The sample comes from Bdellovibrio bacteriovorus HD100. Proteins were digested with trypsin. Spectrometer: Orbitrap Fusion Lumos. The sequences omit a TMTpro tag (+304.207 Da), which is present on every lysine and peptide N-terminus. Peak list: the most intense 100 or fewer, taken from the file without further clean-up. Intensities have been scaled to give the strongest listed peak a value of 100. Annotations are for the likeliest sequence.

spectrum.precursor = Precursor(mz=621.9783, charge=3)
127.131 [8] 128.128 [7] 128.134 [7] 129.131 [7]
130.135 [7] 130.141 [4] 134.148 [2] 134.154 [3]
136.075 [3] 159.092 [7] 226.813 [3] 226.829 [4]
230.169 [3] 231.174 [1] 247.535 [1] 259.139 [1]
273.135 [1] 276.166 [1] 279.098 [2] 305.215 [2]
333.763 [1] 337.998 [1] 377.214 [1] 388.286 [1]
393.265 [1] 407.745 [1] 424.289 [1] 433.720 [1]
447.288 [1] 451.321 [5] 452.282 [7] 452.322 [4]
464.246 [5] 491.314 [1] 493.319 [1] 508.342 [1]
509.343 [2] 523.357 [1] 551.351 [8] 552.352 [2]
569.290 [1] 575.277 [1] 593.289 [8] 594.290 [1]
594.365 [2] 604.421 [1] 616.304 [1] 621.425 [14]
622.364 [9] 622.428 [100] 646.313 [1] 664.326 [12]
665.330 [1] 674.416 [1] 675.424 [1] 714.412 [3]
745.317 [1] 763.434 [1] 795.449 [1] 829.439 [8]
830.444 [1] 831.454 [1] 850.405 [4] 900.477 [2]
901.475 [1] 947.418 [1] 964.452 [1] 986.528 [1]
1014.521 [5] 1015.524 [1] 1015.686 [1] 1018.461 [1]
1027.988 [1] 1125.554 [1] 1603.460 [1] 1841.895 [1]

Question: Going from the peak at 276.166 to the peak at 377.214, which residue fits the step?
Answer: Gap of 101.048 observed, consistent with residue mass 101.048 for threonine (T).

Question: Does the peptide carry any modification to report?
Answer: No, none to report.

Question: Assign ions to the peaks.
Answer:
| m/z | ion |
|---|---|
| 276.166 | y2 +TR |
| 377.214 | y3 +T |
| 464.246 | y4 +S |
| 593.289 | y5 +E |
| 664.326 | y6 +A |
| 850.405 | y7 +W |
| 964.452 | y8 +N |
| 452.282 | b1 +F |
| 551.351 | b2 +V |
| 714.412 | b3 +Y |
| 829.439 | b4 +D |
| 900.477 | b5 +A |
| 1014.521 | b6 +N |
| 259.139 | y2-17 |
| 575.277 | y5-18 |
| 646.313 | y6-18 |
| 947.418 | y8-17 |
| 1018.461 | y9-17 |
| 424.289 | a1 |
| 523.357 | a2 |
| 986.528 | a6 |
| 616.304 | p-17^3 |
| 279.098 | int. YD |
| 136.075 | Y immonium |
| 159.092 | W immonium |
| 305.215 | whole tag |
| 127.131 | reporter |
| 128.128 | reporter |
| 128.134 | reporter |
| 129.131 | reporter |
| 130.135 | reporter |
| 130.141 | reporter |
| 134.148 | reporter |
| 134.154 | reporter |
| 552.352 | b2 13C |
| 594.290 | y5 13C |
| 665.330 | y6 13C |
| 830.444 | b4 13C |
| 831.454 | b4 13C2 |
| 901.475 | b5 13C |
| 1015.524 | b6 13C |

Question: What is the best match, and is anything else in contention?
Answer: FVYDANWAESTTR, very strong, 99%